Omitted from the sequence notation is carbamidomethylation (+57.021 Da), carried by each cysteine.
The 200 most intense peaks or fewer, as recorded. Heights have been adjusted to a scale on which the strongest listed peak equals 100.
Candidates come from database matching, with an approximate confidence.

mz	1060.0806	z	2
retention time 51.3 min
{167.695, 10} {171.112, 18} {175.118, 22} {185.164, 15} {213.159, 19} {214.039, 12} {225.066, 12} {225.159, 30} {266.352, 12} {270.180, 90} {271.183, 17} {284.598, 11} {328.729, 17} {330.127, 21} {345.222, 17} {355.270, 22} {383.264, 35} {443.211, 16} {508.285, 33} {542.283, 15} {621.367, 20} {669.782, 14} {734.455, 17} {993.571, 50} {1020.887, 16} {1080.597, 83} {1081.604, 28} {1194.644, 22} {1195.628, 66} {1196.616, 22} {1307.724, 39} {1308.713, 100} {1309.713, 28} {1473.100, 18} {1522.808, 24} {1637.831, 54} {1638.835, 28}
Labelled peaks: 175.118 is y1; 345.222 is y3; 508.285 is y4; 621.367 is y5; 734.455 is y6; 993.571 is y9; 1080.597 is y10; 1195.628 is y11; 1308.713 is y12; 1522.808 is y14; 1637.831 is y15; 171.112 is b2; 270.180 is b3; 383.264 is b4; 355.270 is a4; 185.164 is int LV-CO; 213.159 is int LV; 330.127 is int VDD; 443.211 is int LVDD; 271.183 is b3 iso1; 1081.604 is y10 iso1; 1309.713 is y12 iso1; 1638.835 is y15 iso1
Sequence: GLVLVDDVLN(deam)SGTTLIYAVR
Match confidence: very high, 98%
Other contenders: none
Modified residues: deamidation on N10
Calculated monoisotopic mass: 2118.1572 Da
Mass error: -5.0 ppm
Explained intensity: 77%
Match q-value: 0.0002
Protein match: Phosphoribosyltransferase (Fjoh_0052, A5FNY1)
Residues: 90-109
Neutral mass: 2118.147 Da
Residues whose order the peaks leave open: G1-L2, D7-V8, G12-T14, A18-V19

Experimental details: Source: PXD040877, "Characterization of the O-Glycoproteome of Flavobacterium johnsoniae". The sample comes from Flavobacterium johnsoniae UW101. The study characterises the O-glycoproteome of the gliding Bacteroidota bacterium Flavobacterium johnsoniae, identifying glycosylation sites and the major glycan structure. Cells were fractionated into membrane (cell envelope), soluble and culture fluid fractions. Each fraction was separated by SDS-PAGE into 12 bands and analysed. Recorded for this sample: strain: UW101; material: soluble fraction; extract: SDS-PAGE gel bands, trypsin digest. The digestion used trypsin. Data acquired on Orbitrap Fusion Lumos.